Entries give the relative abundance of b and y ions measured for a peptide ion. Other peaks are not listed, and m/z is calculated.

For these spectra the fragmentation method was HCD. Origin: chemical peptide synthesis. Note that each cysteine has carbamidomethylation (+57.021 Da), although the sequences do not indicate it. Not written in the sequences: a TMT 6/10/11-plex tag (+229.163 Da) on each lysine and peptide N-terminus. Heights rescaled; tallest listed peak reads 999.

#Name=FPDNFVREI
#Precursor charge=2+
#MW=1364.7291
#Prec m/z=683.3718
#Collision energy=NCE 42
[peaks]
132.102	40 y1
377.239	949 b1
417.246	140 y3
516.314	80 y4
553.303	100 b7^2+
589.318	739 b3
663.382	90 y5
703.361	819 b4
777.425	999 y6
850.430	350 b5
892.452	100 y7
949.498	100 b6
989.505	569 y8

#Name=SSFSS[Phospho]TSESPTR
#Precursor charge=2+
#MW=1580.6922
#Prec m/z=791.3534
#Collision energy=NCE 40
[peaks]
175.119	999 y1
317.202	380 b1
373.219	270 y3
404.234	460 b2
460.251	929 y4
551.303	440 b3
589.294	60 y5
638.335	140 b4
676.326	100 y6
777.374	140 y7

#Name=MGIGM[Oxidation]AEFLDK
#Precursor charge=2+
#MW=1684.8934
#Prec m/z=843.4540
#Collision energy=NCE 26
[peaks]
361.211	210 b1
376.276	999 y1
418.232	90 b2
491.303	140 y2
531.316	270 b3
588.338	80 b4
604.387	90 y3
663.352	30 y10^2+
735.373	70 b5
751.455	180 y4
806.410	60 b6
880.498	90 y5
935.453	90 b7
951.535	110 y6
1082.521	50 b8
1098.570	40 y7
1155.592	130 y8
1195.605	50 b9
1268.676	30 y9
1310.632	390 b10
1325.697	100 y10

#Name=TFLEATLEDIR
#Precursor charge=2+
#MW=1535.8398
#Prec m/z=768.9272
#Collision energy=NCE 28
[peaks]
175.119	100 y1
288.203	999 y2
331.218	80 b1
403.230	40 y3
478.286	70 b2
591.370	80 b3
645.357	10 y5
720.413	130 b4
746.404	30 y6
791.450	80 b5
817.441	70 y7
892.498	90 b6
946.484	50 y8
1005.582	50 b7
1059.568	50 y9
1134.624	70 b8
1206.636	90 y10
1249.651	649 b9
1362.735	30 b10

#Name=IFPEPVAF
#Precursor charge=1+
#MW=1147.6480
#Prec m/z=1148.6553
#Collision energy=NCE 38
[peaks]
166.086	20 y1
237.123	50 y2
336.192	10 y3
343.254	999 b1
433.245	110 y4
490.323	649 b2
587.375	40 b3
659.340	20 y6
716.418	170 b4
813.471	30 b5
912.539	30 b6

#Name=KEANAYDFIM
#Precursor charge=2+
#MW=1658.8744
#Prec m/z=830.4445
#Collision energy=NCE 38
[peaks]
150.058	10 y1
263.142	20 y2
486.798	120 b5^2+
568.329	60 b6^2+
587.428	30 b1
625.843	999 b7^2+
699.377	60 b8^2+
716.471	20 b2
787.508	10 b3
901.551	30 b4
972.588	20 b5
1250.678	60 b7

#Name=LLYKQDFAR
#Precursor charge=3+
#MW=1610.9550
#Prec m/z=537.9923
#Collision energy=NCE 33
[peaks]
175.119	260 y1
246.156	20 y2
343.254	90 b1
393.224	460 y3
456.338	80 b2
488.833	120 b4^2+
497.288	10 y6^2+
508.251	20 y4
552.863	80 b5^2+
578.819	80 y7^2+
610.376	999 b6^2+
619.402	20 b3
635.361	140 y8^2+
636.310	10 y5
683.910	200 b7^2+
719.429	220 b8^2+

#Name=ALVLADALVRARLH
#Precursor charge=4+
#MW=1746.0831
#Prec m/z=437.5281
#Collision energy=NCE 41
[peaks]
156.077	220 y1
269.161	20 y2
301.207	539 b1
376.238	10 y6^2+
414.291	999 b2
425.262	20 y3
432.780	10 y7^2+
468.299	200 y8^2+
496.299	40 y4
513.360	569 b3
525.812	110 y9^2+
561.331	200 y10^2+
617.873	80 y11^2+
626.444	70 b4

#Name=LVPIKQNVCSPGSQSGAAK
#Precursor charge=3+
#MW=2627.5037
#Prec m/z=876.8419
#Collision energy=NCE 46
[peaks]
343.254	999 b1
376.276	240 y1
442.323	470 b2
447.313	170 y2
505.362	40 b5^2+
518.350	60 y3
539.375	30 b3
569.392	50 b6^2+
575.371	110 y4
626.413	80 b7^2+
652.460	50 b4
662.403	110 y5
675.947	20 b8^2+
790.462	20 y6
877.494	20 y7
934.516	20 y8
1031.568	60 y9

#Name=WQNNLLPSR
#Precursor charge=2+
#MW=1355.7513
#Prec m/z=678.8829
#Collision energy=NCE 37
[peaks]
175.119	569 y1
262.151	50 y2
359.204	549 y3
416.250	390 b1
472.288	170 y4
544.308	270 b2
585.372	90 y5
658.351	280 b3
699.415	110 y6
772.394	999 b4
813.458	220 y7
885.478	709 b5
941.516	400 y8
998.562	400 b6

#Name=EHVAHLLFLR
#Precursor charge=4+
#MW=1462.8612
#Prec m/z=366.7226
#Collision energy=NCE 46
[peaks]
175.119	480 y1
248.639	90 b2^2+
288.203	140 y2
298.174	20 b3^2+
331.223	290 y5^2+
359.213	699 b1
435.271	190 y3
496.272	999 b2
548.355	90 y4
595.340	350 b3
661.440	30 y5
666.377	200 b4

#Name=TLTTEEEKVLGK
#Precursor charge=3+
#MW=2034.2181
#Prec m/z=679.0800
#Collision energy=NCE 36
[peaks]
331.218	709 b1
376.276	250 y1
433.297	939 y2
444.302	430 b2
501.857	659 y5^2+
545.350	310 b3
546.381	999 y3
566.379	579 y6^2+
630.900	529 y7^2+
645.450	579 y4
646.397	150 b4
695.421	240 y8^2+
695.895	959 b8^2+
745.429	669 b9^2+
745.945	819 y9^2+
775.440	420 b5
796.469	679 y10^2+
801.971	509 b10^2+
830.482	160 b11^2+
853.011	669 y11^2+
904.482	410 b6
1002.708	80 y5
1033.525	370 b7
1131.750	60 y6
1260.793	80 y7
1389.835	50 y8
1390.783	50 b8
1490.883	60 y9